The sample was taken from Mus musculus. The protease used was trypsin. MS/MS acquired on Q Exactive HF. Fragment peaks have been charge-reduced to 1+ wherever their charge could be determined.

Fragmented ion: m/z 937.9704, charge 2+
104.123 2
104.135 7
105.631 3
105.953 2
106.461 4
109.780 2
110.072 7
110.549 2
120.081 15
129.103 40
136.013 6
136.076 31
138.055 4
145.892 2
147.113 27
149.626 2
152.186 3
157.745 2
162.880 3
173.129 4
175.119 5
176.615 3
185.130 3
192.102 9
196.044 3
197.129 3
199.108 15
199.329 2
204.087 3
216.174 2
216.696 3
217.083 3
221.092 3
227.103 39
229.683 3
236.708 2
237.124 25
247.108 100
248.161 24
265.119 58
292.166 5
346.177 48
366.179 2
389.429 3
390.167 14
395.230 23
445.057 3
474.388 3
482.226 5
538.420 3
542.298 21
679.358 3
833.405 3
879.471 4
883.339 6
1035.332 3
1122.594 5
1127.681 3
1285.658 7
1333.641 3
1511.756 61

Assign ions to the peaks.
m/z 147.113: y1+ +K
m/z 248.161: y2+ +T
m/z 395.230: y3+ +F
m/z 542.298: y4+ +F
m/z 679.358: y5+ +H
m/z 879.471: y7+ +SL
m/z 1122.594: y9+ +KD
m/z 1285.658: y10+ +Y
m/z 1511.756: y12+ +PE
m/z 265.119: b2+ +YT
m/z 1333.641: b11+
m/z 129.103: y1-H2O+
m/z 247.108: b2-H2O+
m/z 346.177: b3-H2O+
m/z 237.124: a2+
m/z 197.129: int. VP
m/z 199.108: int. PE-CO
m/z 227.103: int. PE
m/z 292.166: int. YK
m/z 390.167: int. PEY
m/z 110.072: immonium H
m/z 120.081: immonium F
m/z 136.076: immonium Y

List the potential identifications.
* YTVPEYKDSLHFFTK (99%)